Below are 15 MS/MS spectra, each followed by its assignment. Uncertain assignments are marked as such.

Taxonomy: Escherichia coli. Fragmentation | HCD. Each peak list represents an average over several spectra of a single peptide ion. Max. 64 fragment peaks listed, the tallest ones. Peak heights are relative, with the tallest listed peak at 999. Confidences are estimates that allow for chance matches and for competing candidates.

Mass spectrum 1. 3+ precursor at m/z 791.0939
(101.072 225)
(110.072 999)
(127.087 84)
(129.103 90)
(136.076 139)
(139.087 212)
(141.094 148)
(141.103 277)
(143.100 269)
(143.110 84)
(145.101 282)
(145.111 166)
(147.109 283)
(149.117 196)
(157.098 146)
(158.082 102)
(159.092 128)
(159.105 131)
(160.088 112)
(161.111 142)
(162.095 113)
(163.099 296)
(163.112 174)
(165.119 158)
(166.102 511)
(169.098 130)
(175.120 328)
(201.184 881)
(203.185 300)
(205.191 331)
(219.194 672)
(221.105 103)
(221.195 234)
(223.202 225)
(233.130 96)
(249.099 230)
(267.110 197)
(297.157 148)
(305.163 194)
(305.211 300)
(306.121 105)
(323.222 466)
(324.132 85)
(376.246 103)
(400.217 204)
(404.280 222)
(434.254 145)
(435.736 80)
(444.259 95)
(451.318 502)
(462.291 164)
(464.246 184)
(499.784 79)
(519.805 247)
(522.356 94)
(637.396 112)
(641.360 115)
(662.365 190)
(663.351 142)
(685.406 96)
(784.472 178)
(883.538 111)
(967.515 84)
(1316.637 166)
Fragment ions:
imm(H)	110.072
y1	175.120
cleaved tag	305.211
imm(Q)	101.072
b4 2+	400.217
b3	662.365
b6 2+	464.246
y7	784.472
b1	434.254
b10 2+	663.351
imm(Y)	136.076
y8	883.538
y6	685.406
y4	444.259
int DHA	324.132
b5 2+	435.736
Best match: [iTRAQ8plex]-ELDHAGVGQNYVVIQPTAR (99%)
Modified residues: an iTRAQ 8-plex tag on the N-terminus; Monoisotopic mass: 2370.2599 Da; Intensity explained: 25%

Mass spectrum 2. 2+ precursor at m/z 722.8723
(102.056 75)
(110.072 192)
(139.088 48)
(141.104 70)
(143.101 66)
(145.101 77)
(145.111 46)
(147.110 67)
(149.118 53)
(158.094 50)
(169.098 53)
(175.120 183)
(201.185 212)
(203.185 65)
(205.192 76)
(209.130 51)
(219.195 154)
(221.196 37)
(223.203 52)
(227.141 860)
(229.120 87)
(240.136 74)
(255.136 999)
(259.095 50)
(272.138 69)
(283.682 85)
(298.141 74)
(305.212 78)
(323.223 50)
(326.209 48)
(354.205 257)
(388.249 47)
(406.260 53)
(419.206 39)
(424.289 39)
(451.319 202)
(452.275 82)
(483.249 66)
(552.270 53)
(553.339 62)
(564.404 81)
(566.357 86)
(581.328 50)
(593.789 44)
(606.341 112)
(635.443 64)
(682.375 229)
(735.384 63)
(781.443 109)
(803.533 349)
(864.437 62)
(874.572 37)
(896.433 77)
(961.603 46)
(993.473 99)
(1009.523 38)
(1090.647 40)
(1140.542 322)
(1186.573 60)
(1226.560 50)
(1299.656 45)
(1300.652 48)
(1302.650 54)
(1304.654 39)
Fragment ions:
a3	682.375
y1	175.120
y5	606.341
y8	993.473
cleaved tag	305.212
b5	896.433
imm(E)	102.056
y2-NH3	272.138
y6	735.384
a2	553.339
b2	581.328
y1-NH3	158.094
a1	424.289
y3-NH3	419.206
b6	1009.523
Best match: [iTRAQ8plex]-FEEEGIFNR (99%)
Modified residues: an iTRAQ 8-plex tag on the N-terminus; Monoisotopic mass: 1443.7301 Da; Intensity explained: 18%

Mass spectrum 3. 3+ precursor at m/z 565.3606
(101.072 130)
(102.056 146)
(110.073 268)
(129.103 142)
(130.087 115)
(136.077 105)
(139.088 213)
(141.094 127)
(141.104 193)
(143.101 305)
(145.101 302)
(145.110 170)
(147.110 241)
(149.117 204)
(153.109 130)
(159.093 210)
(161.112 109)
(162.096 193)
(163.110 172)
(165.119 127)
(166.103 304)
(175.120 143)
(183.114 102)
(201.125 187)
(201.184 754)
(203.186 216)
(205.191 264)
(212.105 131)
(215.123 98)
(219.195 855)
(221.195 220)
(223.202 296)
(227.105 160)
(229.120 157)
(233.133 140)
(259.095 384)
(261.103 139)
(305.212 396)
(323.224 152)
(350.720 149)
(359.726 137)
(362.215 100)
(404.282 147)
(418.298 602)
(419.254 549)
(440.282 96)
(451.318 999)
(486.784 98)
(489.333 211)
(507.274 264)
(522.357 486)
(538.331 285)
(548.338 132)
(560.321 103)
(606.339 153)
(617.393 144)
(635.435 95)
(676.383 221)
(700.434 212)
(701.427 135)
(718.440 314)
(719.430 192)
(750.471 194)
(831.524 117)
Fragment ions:
y1	451.318
b1	418.298
y2	522.357
cleaved tag	305.212
b4	718.440
b4-H2O	700.434
b2	489.333
y4	750.471
b3	617.393
b4-H2O isotope	701.427
imm(Q)	101.072
b5	831.524
y3	635.435
Best match: [iTRAQ8plex]-IAQTLLN[Deamidated]LAK[iTRAQ8plex] (99%)
Modified residues: an iTRAQ 8-plex tag on the N-terminus, deamidation on N7 and an iTRAQ 8-plex tag on K10; Monoisotopic mass: 1693.0599 Da; Intensity explained: 27%

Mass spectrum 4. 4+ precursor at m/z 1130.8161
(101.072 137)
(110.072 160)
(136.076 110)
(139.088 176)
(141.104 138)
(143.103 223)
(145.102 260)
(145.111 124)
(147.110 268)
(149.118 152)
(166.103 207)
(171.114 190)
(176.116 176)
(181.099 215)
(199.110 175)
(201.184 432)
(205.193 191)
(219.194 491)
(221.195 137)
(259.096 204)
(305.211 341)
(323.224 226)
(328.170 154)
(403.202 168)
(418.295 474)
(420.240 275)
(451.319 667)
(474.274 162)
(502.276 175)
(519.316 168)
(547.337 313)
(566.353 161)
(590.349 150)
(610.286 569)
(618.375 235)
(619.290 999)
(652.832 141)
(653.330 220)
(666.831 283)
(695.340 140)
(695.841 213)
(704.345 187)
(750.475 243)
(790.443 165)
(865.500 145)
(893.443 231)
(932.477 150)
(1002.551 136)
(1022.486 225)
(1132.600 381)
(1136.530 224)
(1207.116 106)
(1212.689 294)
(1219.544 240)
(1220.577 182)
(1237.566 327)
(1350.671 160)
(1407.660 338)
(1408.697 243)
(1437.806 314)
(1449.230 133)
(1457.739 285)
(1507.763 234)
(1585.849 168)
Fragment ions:
y1	451.319
b1	418.295
cleaved tag	305.211
b10	1407.660
b8	1237.566
y10	1437.806
b2	547.337
y8	1212.689
y4	750.475
b8-H2O	1219.544
b3	618.375
y24 2+	1507.763
b5	893.443
b6	1022.486
b7	1136.530
b8-NH3	1220.577
int PTFG	403.202
y26 2+	1585.849
y2	566.353
b9	1350.671
imm(H)	110.072
y5	865.500
imm(Q)	101.072
y6	1002.551
y23-H2O 2+	1449.230
imm(Y)	136.076
Best match: [iTRAQ8plex]-IEAC[Carbamidomethyl]DENTIGVVPTFGVTYTGN[Deamidated]YEFPQPLHDALDK[iTRAQ8plex] (99%)
Modified residues: an iTRAQ 8-plex tag on the N-terminus, carbamidomethylation on C4, deamidation on N22 and an iTRAQ 8-plex tag on K35; Monoisotopic mass: 4519.2355 Da; Intensity explained: 41%

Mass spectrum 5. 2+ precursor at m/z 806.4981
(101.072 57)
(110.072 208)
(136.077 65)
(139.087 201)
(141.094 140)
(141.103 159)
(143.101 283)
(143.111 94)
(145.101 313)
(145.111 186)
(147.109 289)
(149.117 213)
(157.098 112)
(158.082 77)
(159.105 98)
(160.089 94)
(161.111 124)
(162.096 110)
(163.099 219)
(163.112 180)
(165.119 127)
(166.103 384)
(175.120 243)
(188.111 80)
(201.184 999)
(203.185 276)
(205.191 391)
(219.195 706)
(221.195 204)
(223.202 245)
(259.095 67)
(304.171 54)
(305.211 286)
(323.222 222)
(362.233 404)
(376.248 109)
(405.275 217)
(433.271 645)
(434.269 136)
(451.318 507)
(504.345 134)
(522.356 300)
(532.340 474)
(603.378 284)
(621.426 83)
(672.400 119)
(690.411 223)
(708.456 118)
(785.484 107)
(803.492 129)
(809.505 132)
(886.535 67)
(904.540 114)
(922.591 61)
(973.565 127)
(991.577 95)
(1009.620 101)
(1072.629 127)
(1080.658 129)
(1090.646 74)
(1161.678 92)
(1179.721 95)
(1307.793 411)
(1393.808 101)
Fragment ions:
b2	433.271
y1	451.318
b3	532.340
b1	362.233
y2	522.356
cleaved tag	305.211
b4	603.378
b5	690.411
a2	405.275
b2 isotope	434.269
a3	504.345
y5	809.505
y8	1080.658
b6	803.492
b8-H2O	973.565
b9-H2O	1072.629
b5-H2O	672.400
y4	708.456
b7	904.540
b6-H2O	785.484
y7	1009.620
y9	1179.721
b8	991.577
b10	1161.678
y3	621.426
b9	1090.646
b7-H2O	886.535
y6	922.591
Best match: [iTRAQ8plex]-GAVASLTSVAK[iTRAQ8plex] (99%)
Modified residues: an iTRAQ 8-plex tag on the N-terminus and an iTRAQ 8-plex tag on K11; Monoisotopic mass: 1610.9817 Da; Intensity explained: 41%

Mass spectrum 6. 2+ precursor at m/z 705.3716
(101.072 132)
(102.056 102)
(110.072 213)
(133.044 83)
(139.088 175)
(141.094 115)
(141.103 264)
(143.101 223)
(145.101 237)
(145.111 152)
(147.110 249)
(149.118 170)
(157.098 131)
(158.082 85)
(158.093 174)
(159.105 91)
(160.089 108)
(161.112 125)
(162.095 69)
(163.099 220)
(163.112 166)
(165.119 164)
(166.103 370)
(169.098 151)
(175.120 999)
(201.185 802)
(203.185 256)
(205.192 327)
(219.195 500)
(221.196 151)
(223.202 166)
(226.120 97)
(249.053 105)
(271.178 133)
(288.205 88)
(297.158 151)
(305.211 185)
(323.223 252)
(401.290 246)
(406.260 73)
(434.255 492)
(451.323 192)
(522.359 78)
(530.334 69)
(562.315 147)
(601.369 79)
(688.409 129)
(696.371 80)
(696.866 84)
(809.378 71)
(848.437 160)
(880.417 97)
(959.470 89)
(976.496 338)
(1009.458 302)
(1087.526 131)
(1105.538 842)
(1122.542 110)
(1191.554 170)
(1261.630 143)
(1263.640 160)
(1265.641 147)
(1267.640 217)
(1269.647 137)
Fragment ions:
y1	175.120
b7-NH3	1105.538
b1	434.255
y8	976.496
b6	1009.458
y3	401.290
cleaved tag	305.211
y1-NH3	158.093
y7	848.437
b2	562.315
y2-NH3	271.178
imm(Q)	101.072
y6	688.409
b7	1122.542
imm(E)	102.056
b5	880.417
y8-NH3	959.470
y2	288.205
parent-NH3 2+	696.866
imm(C(cam))	133.044
parent-H2O 2+	696.371
y5	601.369
a1	406.260
b4	809.378
y4	530.334
Best match: [iTRAQ8plex]-EQC[Carbamidomethyl]SAELLR (99%)
Modified residues: an iTRAQ 8-plex tag on the N-terminus and carbamidomethylation on C3; Monoisotopic mass: 1408.7287 Da; Intensity explained: 41%

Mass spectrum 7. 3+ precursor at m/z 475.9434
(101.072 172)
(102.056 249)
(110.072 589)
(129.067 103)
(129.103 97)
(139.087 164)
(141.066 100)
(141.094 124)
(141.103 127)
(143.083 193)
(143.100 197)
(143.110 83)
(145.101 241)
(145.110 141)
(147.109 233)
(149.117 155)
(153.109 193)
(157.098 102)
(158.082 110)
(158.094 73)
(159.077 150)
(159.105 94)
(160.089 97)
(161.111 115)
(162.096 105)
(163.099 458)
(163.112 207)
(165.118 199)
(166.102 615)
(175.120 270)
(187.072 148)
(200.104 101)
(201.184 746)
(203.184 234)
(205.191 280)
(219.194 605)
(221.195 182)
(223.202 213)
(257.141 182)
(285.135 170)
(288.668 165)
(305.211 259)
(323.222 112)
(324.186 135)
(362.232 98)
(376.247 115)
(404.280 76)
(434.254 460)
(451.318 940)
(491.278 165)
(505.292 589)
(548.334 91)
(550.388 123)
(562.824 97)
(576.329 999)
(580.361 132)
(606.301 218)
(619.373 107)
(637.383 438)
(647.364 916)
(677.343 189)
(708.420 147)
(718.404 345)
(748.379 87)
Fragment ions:
b3	576.329
y1	451.318
b4	647.364
b2	505.292
b1	434.254
y3	637.383
b5	718.404
cleaved tag	305.211
imm(E)	102.056
y4	708.420
y2	580.361
y3-H2O	619.373
int AAG	200.104
a3	548.334
Best match: [iTRAQ8plex]-EAAAAAGEK[iTRAQ8plex] (99%)
Modified residues: an iTRAQ 8-plex tag on the N-terminus and an iTRAQ 8-plex tag on K9; Monoisotopic mass: 1424.8085 Da; Intensity explained: 37%

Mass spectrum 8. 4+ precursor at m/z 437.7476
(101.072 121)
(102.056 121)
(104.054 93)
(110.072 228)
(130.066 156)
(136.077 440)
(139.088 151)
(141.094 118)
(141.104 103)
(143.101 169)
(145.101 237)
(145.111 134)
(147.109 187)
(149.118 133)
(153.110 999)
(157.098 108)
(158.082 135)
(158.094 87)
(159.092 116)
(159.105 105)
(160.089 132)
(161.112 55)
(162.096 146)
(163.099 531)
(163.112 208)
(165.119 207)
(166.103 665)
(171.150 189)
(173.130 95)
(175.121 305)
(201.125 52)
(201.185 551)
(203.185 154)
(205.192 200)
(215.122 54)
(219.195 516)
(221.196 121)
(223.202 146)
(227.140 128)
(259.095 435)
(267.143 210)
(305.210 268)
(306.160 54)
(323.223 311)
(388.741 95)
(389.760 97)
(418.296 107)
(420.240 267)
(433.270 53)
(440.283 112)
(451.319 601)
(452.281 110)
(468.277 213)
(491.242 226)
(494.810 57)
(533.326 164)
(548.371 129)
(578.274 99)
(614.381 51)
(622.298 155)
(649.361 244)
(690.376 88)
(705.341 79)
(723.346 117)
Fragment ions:
y1	451.319
imm(Y)	136.077
cleaved tag	305.210
b1	420.240
b3	622.298
b4	723.346
b4-H2O	705.341
y2	614.381
Best match: [iTRAQ8plex]-DSDTVVVNYK[iTRAQ8plex] (90%)
Modified residues: an iTRAQ 8-plex tag on the N-terminus and an iTRAQ 8-plex tag on K10; Monoisotopic mass: 1746.9613 Da; Intensity explained: 16%

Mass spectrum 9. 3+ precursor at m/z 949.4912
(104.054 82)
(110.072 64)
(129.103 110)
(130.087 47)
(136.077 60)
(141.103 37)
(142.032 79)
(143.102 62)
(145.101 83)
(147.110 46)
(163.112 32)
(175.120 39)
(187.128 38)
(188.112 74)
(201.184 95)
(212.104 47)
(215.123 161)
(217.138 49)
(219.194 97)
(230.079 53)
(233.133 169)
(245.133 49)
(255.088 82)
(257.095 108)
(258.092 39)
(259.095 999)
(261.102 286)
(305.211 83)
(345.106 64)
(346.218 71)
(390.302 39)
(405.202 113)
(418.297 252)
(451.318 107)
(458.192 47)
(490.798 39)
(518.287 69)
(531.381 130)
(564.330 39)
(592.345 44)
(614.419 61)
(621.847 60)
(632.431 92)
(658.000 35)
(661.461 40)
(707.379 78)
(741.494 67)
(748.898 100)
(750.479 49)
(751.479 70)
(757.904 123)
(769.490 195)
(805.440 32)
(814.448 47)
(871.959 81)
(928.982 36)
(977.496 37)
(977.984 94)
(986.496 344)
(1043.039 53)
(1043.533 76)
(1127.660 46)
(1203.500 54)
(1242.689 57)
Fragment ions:
y1	451.318
cleaved tag	305.211
imm(M)	104.054
imm(Y)	136.077
y4	750.479
Best match: [iTRAQ8plex]-EGN[Deamidated]ALMQDLEEEGYLVGLEK[iTRAQ8plex] (60%) / [iTRAQ8plex]-THEQTTAAERQTTFNDM[Oxidation]IK[iTRAQ8plex] (10%)
More than one sequence is compatible with the scan.

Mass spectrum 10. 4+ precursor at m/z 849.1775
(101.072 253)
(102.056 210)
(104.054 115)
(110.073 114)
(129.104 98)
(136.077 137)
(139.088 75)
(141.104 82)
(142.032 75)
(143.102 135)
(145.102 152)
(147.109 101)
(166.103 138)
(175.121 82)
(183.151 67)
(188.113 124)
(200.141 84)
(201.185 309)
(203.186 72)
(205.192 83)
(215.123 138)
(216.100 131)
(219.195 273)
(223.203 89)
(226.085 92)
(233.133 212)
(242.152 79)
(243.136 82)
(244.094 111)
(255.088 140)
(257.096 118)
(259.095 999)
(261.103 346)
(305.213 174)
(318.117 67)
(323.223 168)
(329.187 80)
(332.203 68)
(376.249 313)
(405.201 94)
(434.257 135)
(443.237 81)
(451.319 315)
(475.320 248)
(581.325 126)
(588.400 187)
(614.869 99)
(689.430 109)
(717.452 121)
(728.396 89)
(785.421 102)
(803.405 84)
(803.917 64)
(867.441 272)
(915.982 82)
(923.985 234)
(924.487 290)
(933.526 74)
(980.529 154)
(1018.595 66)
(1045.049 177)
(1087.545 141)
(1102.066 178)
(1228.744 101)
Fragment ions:
y1	451.319
imm(Q)	101.072
imm(E)	102.056
y15-H2O 2+	1045.049
cleaved tag	305.213
b7	1087.545
b1	434.257
b2	581.325
imm(M)	104.054
imm(H)	110.073
y3	689.430
b4	785.421
y8	1228.744
y8 2+	614.869
b3	728.396
y6	1018.595
Best match: [iTRAQ8plex]-EFFGSSQLSQFMDQNN[Deamidated]PLSEITHK[iTRAQ8plex] (50%) / [iTRAQ8plex]-EFFGSSQLSQFMDQN[Deamidated]NPLSEITHK[iTRAQ8plex] (35%)
The peaks do not settle the modification site.

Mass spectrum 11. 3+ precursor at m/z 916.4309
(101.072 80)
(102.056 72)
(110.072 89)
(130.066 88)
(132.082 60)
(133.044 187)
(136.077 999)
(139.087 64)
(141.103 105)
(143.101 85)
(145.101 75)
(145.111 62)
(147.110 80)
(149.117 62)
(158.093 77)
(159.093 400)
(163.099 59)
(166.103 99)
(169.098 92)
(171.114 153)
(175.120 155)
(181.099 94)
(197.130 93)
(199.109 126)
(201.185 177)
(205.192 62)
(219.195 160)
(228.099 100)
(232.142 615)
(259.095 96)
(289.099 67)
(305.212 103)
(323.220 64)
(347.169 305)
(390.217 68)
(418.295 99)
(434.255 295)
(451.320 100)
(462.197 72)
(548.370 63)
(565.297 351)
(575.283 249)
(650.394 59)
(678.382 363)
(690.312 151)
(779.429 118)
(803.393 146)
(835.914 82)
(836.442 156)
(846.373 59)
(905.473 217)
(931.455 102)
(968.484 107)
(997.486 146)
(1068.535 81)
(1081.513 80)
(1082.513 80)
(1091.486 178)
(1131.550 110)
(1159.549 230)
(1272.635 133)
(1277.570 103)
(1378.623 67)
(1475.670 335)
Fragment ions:
imm(Y)	136.077
y2	232.142
imm(W)	159.093
b3	678.382
b2	565.297
y12	1475.670
y3	347.169
b1	434.255
y5	575.283
b7	1159.549
imm(C(cam))	133.044
y9	1091.486
b5	836.442
y1	175.120
int PT-CO	171.114
y6	690.312
y7	803.393
b8	1272.635
int PT	199.109
b4	779.429
a7	1131.550
y10	1277.570
cleaved tag	305.212
y8	931.455
int PT-H2O	181.099
imm(Q)	101.072
y1-NH3	158.093
y4	462.197
imm(E)	102.056
y11	1378.623
int C[Carbamidomethyl]Q	289.099
a3	650.394
Best match: [iTRAQ8plex]-EMITGC[Carbamidomethyl]YLPTWC[Carbamidomethyl]QLDLDDGR (99%)
Modified residues: an iTRAQ 8-plex tag on the N-terminus, carbamidomethylation on C6 and carbamidomethylation on C12; Monoisotopic mass: 2746.2708 Da; Intensity explained: 69%

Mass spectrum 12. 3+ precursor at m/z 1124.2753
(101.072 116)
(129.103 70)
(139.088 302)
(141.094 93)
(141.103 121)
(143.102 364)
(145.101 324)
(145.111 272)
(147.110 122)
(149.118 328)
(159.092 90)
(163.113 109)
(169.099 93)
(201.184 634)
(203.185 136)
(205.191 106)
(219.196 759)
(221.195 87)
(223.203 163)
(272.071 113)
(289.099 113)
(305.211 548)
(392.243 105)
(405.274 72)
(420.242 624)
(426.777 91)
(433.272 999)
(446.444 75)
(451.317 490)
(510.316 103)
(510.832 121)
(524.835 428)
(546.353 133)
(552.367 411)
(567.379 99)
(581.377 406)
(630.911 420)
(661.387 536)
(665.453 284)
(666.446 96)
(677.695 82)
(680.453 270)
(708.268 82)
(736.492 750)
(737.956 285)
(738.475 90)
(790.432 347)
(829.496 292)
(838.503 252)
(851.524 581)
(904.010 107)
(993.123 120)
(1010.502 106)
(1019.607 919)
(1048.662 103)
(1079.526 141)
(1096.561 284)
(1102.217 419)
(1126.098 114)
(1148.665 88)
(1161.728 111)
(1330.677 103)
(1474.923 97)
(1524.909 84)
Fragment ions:
y7	1019.607
y4	736.492
b1	420.242
y5	851.524
cleaved tag	305.211
y1	451.317
b4 2+	524.835
b6 2+	630.911
y2	552.367
b5 2+	581.377
b11-H2O 2+	829.496
b8 2+	737.956
y3	665.453
y18-H2O 2+	1096.561
b7 2+	680.453
b11 2+	838.503
int PA-CO	141.103
imm(Q)	101.072
int QC[Carbamidomethyl]	289.099
b5	1161.728
b12 2+	904.010
a1	392.243
y7 2+	510.316
b4	1048.662
b8	1474.923
y3 isotope	666.446
int PA	169.099
b2 2+	426.777
y8	1148.665
Best match: [iTRAQ8plex]-DK[iTRAQ8plex]PVIVVDGSGMQC[Carbamidomethyl]QEPAN[Deamidated]ALTK[iTRAQ8plex] (99%)
Modified residues: an iTRAQ 8-plex tag on the N-terminus, an iTRAQ 8-plex tag on K2, carbamidomethylation on C14, deamidation on N19 and an iTRAQ 8-plex tag on K23; Monoisotopic mass: 3369.8040 Da; Intensity explained: 52%

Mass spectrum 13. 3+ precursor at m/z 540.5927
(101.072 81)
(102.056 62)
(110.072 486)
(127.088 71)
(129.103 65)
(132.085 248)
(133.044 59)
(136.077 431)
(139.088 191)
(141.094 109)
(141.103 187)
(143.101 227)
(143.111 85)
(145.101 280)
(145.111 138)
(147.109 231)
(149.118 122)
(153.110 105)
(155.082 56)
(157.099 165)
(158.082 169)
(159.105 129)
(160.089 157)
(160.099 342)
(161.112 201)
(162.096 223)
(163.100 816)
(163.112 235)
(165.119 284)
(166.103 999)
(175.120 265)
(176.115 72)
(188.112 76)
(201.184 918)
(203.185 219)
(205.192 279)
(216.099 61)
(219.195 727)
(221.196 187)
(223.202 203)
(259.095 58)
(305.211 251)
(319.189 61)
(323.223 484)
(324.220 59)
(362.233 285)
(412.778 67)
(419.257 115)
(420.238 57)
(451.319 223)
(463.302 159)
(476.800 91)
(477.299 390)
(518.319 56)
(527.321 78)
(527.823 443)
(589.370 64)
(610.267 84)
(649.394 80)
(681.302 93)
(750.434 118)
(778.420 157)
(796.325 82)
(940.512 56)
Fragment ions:
imm(Y)	136.077
b1	362.233
y1	175.120
cleaved tag	305.211
y6	681.302
y5	610.267
y7	796.325
imm(C(cam))	133.044
Best match: [iTRAQ8plex]-GPTTYN[Deamidated]AC[Carbamidomethyl]SSTR (90%)
Modified residues: an iTRAQ 8-plex tag on the N-terminus, deamidation on N6 and carbamidomethylation on C8; Monoisotopic mass: 1618.7564 Da; Intensity explained: 11%

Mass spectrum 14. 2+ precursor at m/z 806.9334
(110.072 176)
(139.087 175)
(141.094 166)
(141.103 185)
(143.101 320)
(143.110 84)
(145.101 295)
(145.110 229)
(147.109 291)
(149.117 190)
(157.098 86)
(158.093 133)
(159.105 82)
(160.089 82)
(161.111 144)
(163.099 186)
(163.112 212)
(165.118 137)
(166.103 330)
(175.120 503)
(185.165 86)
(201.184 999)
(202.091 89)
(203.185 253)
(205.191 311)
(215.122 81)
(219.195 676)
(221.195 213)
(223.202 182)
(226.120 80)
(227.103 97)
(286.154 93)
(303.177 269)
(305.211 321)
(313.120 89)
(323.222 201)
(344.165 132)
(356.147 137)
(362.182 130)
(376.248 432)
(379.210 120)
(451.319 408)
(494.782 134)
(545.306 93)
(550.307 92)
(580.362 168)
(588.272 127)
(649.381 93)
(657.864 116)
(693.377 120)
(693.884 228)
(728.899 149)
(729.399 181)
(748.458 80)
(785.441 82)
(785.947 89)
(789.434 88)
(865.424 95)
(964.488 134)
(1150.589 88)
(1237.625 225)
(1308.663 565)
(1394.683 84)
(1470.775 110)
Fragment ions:
y1	175.120
b1	376.248
cleaved tag	305.211
y2	303.177
y11	1237.625
y8	964.488
y1-NH3	158.093
y7	865.424
y2-NH3	286.154
b4	649.381
b3	550.307
y10	1150.589
b5	748.458
Best match: [iTRAQ8plex]-ASSVVNTAFEQR (99%)
Modified residues: an iTRAQ 8-plex tag on the N-terminus; Monoisotopic mass: 1611.8523 Da; Intensity explained: 20%

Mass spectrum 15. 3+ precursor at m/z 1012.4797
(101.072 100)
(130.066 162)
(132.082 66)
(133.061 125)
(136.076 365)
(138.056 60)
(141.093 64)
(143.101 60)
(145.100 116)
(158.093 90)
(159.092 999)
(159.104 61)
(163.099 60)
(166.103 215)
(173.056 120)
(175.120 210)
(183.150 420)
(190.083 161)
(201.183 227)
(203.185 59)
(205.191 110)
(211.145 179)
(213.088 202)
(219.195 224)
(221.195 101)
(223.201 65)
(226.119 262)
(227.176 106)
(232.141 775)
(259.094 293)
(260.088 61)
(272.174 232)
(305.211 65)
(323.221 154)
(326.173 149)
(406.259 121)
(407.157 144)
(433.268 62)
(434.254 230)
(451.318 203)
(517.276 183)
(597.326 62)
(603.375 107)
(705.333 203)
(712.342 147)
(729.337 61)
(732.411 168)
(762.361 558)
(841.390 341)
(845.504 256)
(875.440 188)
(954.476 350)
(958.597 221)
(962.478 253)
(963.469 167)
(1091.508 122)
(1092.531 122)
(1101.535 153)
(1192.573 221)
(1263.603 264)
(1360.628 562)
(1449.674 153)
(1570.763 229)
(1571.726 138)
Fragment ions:
imm(W)	159.092
y2	232.141
b9	1360.628
y8	762.361
int PI-CO	183.150
imm(Y)	136.076
b5	954.476
b4	841.390
y13	1263.603
y10	962.478
b1	434.254
b11	1570.763
y12	1192.573
y1	175.120
y7	705.333
int DP	213.088
y9	875.440
y5	517.276
int PI	211.145
y10 isotope	963.469
b6	1101.535
int DPI	326.173
b3	712.342
int FSGD	407.157
y11	1091.508
a1	406.259
int GD	173.056
y1-NH3	158.093
cleaved tag	305.211
b2	597.326
int SGD	260.088
Best match: [iTRAQ8plex]-EYDELFSGDPIW[Oxidation]ATESIGGMGLDGR (90%) / [iTRAQ8plex]-EYDELFSGDP[Oxidation]IWATESIGGMGLDGR (10%)
The peaks do not settle the modification site.
Modified residues: an iTRAQ 8-plex tag on the N-terminus and oxidation on W12; Monoisotopic mass: 3034.4173 Da; Intensity explained: 64%